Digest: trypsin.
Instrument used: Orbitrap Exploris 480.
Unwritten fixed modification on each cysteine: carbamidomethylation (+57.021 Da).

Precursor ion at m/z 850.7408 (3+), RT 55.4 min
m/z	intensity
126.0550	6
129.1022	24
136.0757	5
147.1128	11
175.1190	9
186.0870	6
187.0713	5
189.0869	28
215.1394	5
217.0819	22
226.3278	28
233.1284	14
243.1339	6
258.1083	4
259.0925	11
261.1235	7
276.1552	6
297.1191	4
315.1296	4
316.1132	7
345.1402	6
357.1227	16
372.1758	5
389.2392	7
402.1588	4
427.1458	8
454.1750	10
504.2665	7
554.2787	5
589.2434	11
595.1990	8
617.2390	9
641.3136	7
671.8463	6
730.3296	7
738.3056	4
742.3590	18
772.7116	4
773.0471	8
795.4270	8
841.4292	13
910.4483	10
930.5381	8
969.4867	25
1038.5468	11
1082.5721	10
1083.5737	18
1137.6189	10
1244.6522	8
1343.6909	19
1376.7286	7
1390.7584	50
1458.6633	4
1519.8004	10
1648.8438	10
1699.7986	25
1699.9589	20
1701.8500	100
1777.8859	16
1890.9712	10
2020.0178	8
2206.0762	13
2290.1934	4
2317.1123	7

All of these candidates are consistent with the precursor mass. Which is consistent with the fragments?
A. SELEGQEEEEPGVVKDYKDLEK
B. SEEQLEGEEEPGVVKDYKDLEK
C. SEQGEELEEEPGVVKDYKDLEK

Select C (SEQGEELEEEPGVVKDYKDLEK). Match counts for b and y ions: 13 for A, 13 for B and 18 for C.

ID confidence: high, 99%
Peak assignments:
147.1128 → y1
276.1552 → y2
389.2392 → y3
504.2665 → y4
795.4270 → y6
910.4483 → y7
1038.5468 → y8
1137.6189 → y9
1390.7584 → y12
1519.8004 → y13
1648.8438 → y14
1777.8859 → y15
1890.9712 → y16
2020.0178 → y17
2206.0762 → y19
217.0819 → b2
345.1402 → b3
402.1588 → b4
129.1022 → y1-H2O
2317.1123 → y20-NH3
189.0869 → a2
297.1191 → int EQG-H2O
315.1296 → int EQG
316.1132 → int GEE
372.1758 → int EEL
136.0757 → immonium Y